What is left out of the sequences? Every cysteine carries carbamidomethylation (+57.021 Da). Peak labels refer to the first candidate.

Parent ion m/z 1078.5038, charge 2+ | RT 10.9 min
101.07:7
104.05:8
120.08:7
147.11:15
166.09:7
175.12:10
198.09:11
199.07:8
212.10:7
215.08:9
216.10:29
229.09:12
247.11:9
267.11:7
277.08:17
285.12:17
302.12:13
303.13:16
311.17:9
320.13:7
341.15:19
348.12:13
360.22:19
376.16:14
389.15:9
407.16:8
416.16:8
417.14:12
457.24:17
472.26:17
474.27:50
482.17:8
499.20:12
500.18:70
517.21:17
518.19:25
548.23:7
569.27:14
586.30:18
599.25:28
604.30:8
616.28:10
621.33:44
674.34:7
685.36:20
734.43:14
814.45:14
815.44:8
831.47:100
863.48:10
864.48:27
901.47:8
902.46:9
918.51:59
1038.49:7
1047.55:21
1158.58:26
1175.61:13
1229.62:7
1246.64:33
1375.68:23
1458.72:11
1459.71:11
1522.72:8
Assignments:
m/z 101.07: a1
m/z 104.05: immonium M
m/z 120.08: immonium F
m/z 147.11: y1
m/z 198.09: b2-H2O
m/z 199.07: b2-NH3
m/z 216.10: b2
m/z 229.09: int NN
m/z 247.11: int VM[+15.9949]
m/z 277.08: int M[+15.9949]E
m/z 285.12: b3-H2O
m/z 302.12: int SMT-H2O
m/z 303.13: b3
m/z 320.13: int SMT
m/z 348.12: int M[+15.9949]EA
m/z 360.22: y3
m/z 376.16: int FNN
m/z 407.16: int SSMT
m/z 416.16: b4-H2O
m/z 417.14: b4-NH3
m/z 457.24: y4-NH3
m/z 472.26: int PLFN
m/z 474.27: y4
m/z 517.21: b5-H2O
m/z 518.19: b5-NH3
m/z 586.30: int PLFNN
m/z 604.30: y5-NH3
m/z 616.28: b6-H2O
m/z 621.33: y5
m/z 685.36: int PLFNNV
m/z 734.43: y6
m/z 814.45: y7-NH3
m/z 831.47: y7
m/z 901.47: y8-NH3
m/z 918.51: y8
m/z 1047.55: y9
m/z 1158.58: y10-NH3
m/z 1175.61: y10
m/z 1229.62: y11-NH3
m/z 1246.64: y11
m/z 1375.68: y12
m/z 1458.72: y13-CH4SO
m/z 1522.72: y13
Peptide: QSSMTVM[+15.9949]EAQESPLFNNVK
Estimated confidence: 0.99
Alternative assignments: n/a
Mods: oxidation on M7
Mass error: +0.2 ppm
Share of listed intensity explained: 73%
Bond coverage: 14 of 18

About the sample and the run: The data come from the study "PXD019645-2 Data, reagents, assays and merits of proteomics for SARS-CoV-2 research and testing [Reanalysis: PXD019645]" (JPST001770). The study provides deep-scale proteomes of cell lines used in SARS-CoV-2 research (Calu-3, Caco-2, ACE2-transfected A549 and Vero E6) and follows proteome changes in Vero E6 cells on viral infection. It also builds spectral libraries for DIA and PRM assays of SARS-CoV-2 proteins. Proteins were digested with trypsin. The mass spectrometer used for acquisition was Orbitrap Fusion Lumos.